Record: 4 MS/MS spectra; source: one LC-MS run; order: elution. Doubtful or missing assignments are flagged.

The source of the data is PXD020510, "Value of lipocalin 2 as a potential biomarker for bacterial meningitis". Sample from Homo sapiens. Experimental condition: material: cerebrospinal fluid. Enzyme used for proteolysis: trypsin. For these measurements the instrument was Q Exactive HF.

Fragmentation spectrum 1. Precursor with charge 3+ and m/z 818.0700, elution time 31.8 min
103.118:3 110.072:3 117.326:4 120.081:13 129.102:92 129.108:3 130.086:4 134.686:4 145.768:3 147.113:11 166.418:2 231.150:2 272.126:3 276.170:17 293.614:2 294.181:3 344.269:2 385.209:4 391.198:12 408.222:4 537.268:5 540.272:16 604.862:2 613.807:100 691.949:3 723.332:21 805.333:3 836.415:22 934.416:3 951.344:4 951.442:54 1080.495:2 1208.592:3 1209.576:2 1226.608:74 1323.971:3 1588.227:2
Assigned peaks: none
Leading candidate: no reliable match

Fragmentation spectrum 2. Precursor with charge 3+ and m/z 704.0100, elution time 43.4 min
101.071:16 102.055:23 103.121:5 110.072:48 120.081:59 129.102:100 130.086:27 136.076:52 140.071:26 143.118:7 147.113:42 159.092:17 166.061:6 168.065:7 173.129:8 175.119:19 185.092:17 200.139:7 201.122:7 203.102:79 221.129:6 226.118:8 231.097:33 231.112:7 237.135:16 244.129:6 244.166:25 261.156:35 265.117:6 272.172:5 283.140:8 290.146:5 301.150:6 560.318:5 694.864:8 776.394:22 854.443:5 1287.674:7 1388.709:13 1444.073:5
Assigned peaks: 101.071: imm Q; 102.055: imm E; 129.102: y1-H2O; 130.086: y1-NH3; 136.076: imm Y; 147.113: y1; 159.092: imm W; 203.102: a2; 231.097: b2; 244.129: y2-NH3; 261.156: y2; 265.117: int(YT); 560.318: y4; 694.864: y11++; 776.394: y12++; 854.443: y14++; 1287.674: y10; 1388.709: y11
Leading candidate: TEGDGVYTLN[Deamidated]NEKQWINK
Conf.: very low
Not ruled out: TEGDGVYTLNN[Deamidated]EKQWINK, very low; TEGDGVYTLNNEKQ[Deamidated]WINK, very low
Localization is not certain.
Source protein: Haptoglobin (HP, P00738)

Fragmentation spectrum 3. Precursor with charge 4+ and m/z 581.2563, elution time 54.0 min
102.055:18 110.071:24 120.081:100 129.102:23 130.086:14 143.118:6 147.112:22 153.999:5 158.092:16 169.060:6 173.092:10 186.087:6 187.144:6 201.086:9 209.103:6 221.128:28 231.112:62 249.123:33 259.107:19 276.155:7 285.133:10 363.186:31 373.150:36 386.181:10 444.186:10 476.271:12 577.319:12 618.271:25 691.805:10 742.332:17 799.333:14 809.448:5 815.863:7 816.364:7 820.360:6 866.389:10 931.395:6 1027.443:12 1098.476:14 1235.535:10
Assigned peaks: 102.055: a1; 110.071: imm H; 120.081: imm F; 129.102: y1-H2O; 130.086: y1-NH3; 147.112: y1; 158.092: int(NA-CO); 173.092: y3-H2O++; 186.087: int(NA); 201.086: int(AE); 209.103: int(HA); 249.123: a2; 259.107: b2-H2O; 276.155: y2; 285.133: int(FH); 363.186: y3; 373.150: b3-H2O; 386.181: int(TFH); 444.186: b4-H2O; 476.271: y4; 577.319: y5; 618.271: y10++; 691.805: y11++; 742.332: y12++; 799.333: y6; 815.863: y13++; 816.364: y13++ M+1; 866.389: y14++; 1027.443: y8; 1098.476: y9; 1235.535: y10
Leading candidate: EFNAETFTFHADIC[+119.0041]TLSEK
Conf.: low
Not ruled out: -

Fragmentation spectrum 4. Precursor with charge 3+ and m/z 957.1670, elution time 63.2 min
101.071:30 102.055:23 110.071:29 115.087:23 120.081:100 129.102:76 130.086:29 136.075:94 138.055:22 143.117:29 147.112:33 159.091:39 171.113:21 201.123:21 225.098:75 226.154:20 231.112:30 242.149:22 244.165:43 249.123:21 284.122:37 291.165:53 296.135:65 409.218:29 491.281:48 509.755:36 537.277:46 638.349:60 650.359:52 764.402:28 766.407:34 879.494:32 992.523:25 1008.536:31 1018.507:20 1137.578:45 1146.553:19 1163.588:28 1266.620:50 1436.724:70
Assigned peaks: 101.071: imm Q; 102.055: imm E; 110.071: imm H; 120.081: imm F; 129.102: y1-H2O; 130.086: y1-NH3; 143.117: int(GL-CO); 147.112: y1; 171.113: int(GL); 201.123: int(SL); 225.098: b2; 242.149: int(LQ); 291.165: y3; 296.135: b3; 409.218: b4; 491.281: y5; 509.755: b9-NH3++; 537.277: b5; 638.349: y6; 650.359: b6; 764.402: b7; 766.407: y7; 879.494: y8; 1008.536: y9; 1018.507: b9-NH3; 1137.578: y10; 1146.553: b10-NH3; 1163.588: b10; 1266.620: y11; 1436.724: y13
Leading candidate: SHALQLNN[Deamidated]RQIRGLEEELQFSLGSK as its M+1 isotope
Conf.: low
Not ruled out: SHALQLNNRQ[Deamidated]IRGLEEELQFSLGSK as its M+1 isotope, very low; SHALQLNNRQIRGLEEELQFSLGSK as its M+2 isotope, very low; SHALQLN[Deamidated]NRQIRGLEEELQFSLGSK as its M+1 isotope, very low
A deamidated peptide is hard to tell from a heavier isotope of the unmodified one.